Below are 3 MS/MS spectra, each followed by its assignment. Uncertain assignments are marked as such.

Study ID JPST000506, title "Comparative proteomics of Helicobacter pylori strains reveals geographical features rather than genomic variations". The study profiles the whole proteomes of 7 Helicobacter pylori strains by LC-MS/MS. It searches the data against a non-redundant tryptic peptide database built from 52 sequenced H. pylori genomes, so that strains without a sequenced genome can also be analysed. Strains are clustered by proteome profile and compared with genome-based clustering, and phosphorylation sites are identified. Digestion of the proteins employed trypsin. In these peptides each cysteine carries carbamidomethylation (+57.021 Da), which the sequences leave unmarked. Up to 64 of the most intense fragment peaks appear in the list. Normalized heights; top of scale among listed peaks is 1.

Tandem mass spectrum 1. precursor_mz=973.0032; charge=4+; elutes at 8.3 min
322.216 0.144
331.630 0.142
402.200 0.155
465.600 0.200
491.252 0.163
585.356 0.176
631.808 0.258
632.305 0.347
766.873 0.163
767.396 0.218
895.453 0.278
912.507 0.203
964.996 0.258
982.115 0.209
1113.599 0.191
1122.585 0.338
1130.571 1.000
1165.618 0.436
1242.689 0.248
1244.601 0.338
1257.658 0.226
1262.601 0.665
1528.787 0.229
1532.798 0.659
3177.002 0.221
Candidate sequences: {"LLSNTQSAFDQGIALSSNIISAVNSLNPSNNSQEVKK": "60%"}
Annotated peaks: 1130.571 [y(10)], 1244.601 [y(11)], 964.996 [y(18)^2+], 1165.618 [y(22)^2+], 1257.658 [y(24)^2+], 1262.601 [b(12)], 1528.787 [y(29)-H2O^2+]

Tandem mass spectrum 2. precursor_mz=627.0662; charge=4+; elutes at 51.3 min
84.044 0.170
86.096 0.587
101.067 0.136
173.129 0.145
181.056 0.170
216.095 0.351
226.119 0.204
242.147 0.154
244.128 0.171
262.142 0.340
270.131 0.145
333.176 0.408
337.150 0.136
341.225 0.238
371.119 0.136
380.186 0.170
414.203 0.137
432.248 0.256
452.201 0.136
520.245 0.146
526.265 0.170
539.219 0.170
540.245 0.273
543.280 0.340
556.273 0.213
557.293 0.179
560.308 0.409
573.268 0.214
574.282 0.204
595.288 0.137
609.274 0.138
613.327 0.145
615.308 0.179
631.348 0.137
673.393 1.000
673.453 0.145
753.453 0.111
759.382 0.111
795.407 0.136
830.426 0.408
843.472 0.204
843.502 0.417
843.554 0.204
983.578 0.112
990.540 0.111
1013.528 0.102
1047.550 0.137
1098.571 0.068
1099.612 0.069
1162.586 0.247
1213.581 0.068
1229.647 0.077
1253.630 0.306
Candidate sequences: {"SQASSLGQAIANTNDGM(ox)GIIQVADK": "90%"}
PTMs: oxidation on M17
Intensity explained: 50%
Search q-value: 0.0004
Annotated peaks: 262.142 [y(2)], 333.176 [y(3)], 432.248 [y(4)], 560.308 [y(5)], 673.393 [y(6)], 843.502 [y(8)], 990.540 [y(9)], 1047.550 [y(10)], 1162.586 [y(11)], 216.095 [b(2)], 574.282 [b(6)], 759.382 [b(8)], 244.128 [y(2)-H2O], 543.280 [y(5)-NH3], 556.273 [b(6)-H2O], 414.203 [int. QVAD], 84.044 [Q-NH3 immonium], 86.096 [L/I immonium]

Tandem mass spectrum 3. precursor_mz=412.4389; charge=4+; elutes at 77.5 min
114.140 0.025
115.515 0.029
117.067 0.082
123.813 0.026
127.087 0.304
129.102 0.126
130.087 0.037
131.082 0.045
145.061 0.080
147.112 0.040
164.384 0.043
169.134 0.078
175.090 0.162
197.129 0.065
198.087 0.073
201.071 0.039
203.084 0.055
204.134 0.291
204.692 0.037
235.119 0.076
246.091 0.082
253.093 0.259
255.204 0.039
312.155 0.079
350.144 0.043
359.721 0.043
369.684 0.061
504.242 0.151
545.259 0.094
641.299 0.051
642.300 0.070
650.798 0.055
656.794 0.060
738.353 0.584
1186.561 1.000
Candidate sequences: {"GSAMNPVDHPHGGGEGK": "99%"}
PTMs: none
Intensity explained: 81%
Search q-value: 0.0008
Annotated peaks: 147.112 [y(1)], 204.134 [y(2)], 504.242 [y(6)], 641.299 [y(7)], 738.353 [y(8)], 369.684 [y(8)^2+], 545.259 [y(11)^2+], 1186.561 [y(12)], 145.061 [b(2)], 129.102 [y(1)-H2O], 130.087 [y(1)-NH3], 198.087 [b(3)-H2O], 117.067 [a(2)], 169.134 [int. PV-CO], 175.090 [int. AM-CO], 197.129 [int. PV], 203.084 [int. AM], 235.119 [int. HP], 246.091 [int. MN], 253.093 [int. DH], 312.155 [int. PVD], 350.144 [int. DHP]